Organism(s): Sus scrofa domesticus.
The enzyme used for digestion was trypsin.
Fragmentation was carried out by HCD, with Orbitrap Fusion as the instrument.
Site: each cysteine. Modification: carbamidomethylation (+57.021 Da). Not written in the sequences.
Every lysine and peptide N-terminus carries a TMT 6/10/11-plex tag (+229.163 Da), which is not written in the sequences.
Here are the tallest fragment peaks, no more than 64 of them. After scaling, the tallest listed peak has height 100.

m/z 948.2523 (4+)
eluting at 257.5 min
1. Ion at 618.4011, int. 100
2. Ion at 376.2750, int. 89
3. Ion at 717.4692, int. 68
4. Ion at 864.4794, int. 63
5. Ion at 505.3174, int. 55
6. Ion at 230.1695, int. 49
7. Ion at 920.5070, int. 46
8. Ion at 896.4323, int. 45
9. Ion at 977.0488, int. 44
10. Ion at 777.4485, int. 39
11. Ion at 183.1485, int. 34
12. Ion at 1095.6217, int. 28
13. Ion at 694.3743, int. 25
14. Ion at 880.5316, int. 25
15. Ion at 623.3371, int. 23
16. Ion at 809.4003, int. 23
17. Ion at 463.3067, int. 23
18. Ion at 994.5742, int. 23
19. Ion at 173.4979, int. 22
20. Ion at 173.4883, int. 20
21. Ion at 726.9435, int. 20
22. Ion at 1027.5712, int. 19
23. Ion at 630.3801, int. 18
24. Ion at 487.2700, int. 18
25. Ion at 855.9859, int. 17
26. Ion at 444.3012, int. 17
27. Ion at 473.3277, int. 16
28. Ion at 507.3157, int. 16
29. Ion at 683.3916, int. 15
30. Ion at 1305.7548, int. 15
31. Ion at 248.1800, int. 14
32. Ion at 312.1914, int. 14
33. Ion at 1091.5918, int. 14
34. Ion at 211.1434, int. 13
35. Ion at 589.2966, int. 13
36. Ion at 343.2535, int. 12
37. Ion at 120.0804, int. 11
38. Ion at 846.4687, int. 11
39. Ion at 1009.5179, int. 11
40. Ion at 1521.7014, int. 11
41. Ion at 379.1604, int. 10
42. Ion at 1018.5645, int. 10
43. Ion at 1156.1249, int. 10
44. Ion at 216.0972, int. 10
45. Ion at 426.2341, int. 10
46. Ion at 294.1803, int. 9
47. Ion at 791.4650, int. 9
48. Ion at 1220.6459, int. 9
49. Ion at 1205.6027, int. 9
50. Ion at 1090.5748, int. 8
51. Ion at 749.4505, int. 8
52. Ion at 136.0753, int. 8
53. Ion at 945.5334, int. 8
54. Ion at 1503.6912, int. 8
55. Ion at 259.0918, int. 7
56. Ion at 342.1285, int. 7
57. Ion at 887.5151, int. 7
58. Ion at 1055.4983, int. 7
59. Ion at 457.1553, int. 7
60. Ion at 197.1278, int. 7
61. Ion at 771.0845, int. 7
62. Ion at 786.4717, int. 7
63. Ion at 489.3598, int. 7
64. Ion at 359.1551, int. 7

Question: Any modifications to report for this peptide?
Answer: No modifications to list.

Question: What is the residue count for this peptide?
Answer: It has 28 residues.

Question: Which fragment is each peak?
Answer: 376.28: y1 +K; 463.31: y2 +S; 623.34: y3 +C; 694.37: y4 +A; 809.40: y5 +D; 896.43: y6 +S; 1009.52: y7 +L; 487.27: b3 +DAA; 683.39: b5 +PV; 1095.62: b9; 726.94: b10^2 +K; 791.47: b11^2 +E; 855.99: b12^2 +E; 920.51: b13^2 +E; 977.05: b14^2 +I; 1027.57: b15^2 +T; 1091.59: b16^2 +Q; 1156.12: b17^2 +E; 1220.65: b18^2 +E; 1018.56: b15-H2O^2; 359.16: internal-TQE; 230.17: cleaved tag

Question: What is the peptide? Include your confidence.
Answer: DAAPVLEGLKEEEITQEEIDLLSDACSK [almost certain, 99%]

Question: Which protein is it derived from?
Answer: Mitochondrial proton/calcium exchanger protein (A0A4X1T0Y5), residues 508 to 535; the same sequence is also encoded elsewhere (other genes: 11).

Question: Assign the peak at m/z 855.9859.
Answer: You are looking at b12^2 at m/z 855.9859, which corresponds to the first 12 residues (DAAPVLEGLKEE), charge 2+.

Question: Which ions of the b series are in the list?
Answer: b3, b5, b9, b10, b11, b12, b13, b14, b15, b16, b17 and b18.

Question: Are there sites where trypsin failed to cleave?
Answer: Uncut after K10; total 1.